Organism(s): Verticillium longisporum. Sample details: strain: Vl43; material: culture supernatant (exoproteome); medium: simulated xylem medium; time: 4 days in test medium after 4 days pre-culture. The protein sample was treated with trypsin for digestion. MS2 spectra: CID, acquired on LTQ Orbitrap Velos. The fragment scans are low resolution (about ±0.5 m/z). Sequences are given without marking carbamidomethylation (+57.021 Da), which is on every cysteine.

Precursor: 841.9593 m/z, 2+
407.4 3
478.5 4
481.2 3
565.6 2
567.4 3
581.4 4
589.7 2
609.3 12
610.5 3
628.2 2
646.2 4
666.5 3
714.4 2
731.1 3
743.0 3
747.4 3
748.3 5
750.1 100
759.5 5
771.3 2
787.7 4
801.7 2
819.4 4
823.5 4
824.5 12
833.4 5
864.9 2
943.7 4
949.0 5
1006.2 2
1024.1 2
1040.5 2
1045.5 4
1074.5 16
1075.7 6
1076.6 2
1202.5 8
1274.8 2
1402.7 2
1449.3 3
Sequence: AIPQAGAPLPELFSGSK
Certainty: 0.85
Mods: none
Molecular formula: C77H123N19O23
Calculated monoisotopic mass: 1681.9039 Da
Intensity explained: 61%
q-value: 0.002
Observed mass: 1681.904 Da
Specificity: one end was not made by the enzyme
Order taken from the database: A1-I2, P3-A5, G6-A7, P8-L9, P10-E11, L12-K17
Matched peaks: y10 at 1074.5; y12 +GA at 1202.5; y15^2 +PQA at 750.1; b5 at 481.2; b7 +GA at 609.3; b9 +PL at 819.4; b11 +PE at 1045.5; a7 at 581.4; b7+i at 610.5; y10+i at 1075.7